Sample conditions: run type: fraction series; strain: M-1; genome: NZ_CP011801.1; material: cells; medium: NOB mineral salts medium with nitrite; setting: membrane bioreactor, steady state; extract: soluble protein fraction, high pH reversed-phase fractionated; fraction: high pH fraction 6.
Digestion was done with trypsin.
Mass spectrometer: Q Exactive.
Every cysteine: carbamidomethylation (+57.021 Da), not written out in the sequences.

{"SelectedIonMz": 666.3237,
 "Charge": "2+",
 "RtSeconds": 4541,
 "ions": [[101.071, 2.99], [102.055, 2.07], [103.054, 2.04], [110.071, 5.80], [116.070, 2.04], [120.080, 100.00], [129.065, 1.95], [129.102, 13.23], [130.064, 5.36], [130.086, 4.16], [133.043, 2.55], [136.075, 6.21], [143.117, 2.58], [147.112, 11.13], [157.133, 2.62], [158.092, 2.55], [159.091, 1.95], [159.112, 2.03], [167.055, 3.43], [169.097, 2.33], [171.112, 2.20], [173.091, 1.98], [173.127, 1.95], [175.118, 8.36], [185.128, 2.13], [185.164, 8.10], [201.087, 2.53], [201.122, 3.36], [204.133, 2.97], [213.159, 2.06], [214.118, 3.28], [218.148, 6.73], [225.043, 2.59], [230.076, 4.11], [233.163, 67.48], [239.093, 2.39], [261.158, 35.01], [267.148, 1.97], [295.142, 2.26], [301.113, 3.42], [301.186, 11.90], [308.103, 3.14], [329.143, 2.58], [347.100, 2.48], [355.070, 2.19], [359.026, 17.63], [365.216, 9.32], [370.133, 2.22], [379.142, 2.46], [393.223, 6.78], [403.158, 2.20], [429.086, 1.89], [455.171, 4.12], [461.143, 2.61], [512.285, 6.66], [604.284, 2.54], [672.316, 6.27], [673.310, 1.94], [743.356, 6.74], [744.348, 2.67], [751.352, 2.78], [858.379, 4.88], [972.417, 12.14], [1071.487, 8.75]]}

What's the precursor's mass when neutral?
1330.633 Da, from (m/z − 1.00728) × 2.

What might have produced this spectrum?
1. FLVNDACFFAK, probability 0.99

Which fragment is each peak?
120.080 is immonium F, 129.102 is y1-H2O, 130.086 is y1-NH3, 133.043 is immonium C(cam), 147.112 is y1, 185.164 is int(LV-CO), 201.122 is y2-NH3, 213.159 is int(LV), 214.118 is int(VN), 218.148 is y2, 230.076 is int(ND), 233.163 is a2, 261.158 is b2, 267.148 is int(FF-CO), 295.142 is int(FF), 301.113 is int(NDA), 308.103 is int(CF), 329.143 is int(VND), 347.100 is int(DAC), 365.216 is y3, 379.142 is int(ACF), 455.171 is int(CFF), 461.143 is int(NDAC), 512.285 is y4, 672.316 is y5, 743.356 is y6, 858.379 is y7, 972.417 is y8, 1071.487 is y9